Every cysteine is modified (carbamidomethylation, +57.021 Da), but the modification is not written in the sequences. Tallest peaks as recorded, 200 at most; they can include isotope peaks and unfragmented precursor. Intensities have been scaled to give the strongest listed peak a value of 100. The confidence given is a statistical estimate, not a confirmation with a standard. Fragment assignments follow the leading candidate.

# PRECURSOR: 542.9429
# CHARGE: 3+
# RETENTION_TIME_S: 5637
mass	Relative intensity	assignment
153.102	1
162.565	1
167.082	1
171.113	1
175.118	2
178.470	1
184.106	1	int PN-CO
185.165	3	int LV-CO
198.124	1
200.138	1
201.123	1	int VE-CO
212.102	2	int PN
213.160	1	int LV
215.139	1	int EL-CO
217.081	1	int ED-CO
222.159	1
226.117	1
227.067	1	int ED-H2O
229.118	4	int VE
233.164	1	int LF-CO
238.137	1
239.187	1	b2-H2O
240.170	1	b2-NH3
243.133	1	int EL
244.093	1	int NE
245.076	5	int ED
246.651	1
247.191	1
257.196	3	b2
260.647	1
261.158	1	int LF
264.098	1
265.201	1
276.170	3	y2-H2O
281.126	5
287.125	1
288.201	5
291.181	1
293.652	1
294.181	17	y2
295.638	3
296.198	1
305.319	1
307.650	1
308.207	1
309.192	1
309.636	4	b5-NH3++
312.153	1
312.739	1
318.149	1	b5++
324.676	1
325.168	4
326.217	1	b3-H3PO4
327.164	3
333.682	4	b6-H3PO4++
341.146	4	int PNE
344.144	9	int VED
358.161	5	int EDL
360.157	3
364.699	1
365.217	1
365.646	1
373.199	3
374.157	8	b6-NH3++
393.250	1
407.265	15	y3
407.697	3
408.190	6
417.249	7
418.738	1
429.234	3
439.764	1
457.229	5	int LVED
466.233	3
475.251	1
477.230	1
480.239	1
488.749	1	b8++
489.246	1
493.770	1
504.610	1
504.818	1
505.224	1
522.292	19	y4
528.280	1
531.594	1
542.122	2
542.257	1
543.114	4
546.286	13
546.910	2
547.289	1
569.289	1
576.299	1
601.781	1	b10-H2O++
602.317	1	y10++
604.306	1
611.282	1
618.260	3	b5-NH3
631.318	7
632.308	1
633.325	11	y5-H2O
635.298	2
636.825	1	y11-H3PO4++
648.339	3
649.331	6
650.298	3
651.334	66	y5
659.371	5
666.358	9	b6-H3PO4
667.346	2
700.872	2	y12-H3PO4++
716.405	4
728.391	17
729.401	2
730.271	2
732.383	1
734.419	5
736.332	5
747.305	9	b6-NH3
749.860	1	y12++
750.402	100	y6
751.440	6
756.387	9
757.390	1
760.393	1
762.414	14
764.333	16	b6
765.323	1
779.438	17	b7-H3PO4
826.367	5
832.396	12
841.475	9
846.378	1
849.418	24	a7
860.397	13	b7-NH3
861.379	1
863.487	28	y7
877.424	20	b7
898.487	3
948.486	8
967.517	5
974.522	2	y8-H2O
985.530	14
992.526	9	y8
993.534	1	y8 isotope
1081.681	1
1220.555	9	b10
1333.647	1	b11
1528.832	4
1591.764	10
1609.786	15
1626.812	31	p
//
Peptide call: KKS[+79.9663]PNELVEDLFK
P(correct): 99%
Calculated monoisotopic mass: 1625.8066 Da
Explained intensity: 62%
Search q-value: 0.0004

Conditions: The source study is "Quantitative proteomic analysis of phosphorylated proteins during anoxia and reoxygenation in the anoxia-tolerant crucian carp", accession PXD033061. Taxon: Carassius carassius. Sample details: material: brain; extract: phosphopeptides (TiO2 enrichment). The digest was prepared with trypsin. Run on Q Exactive.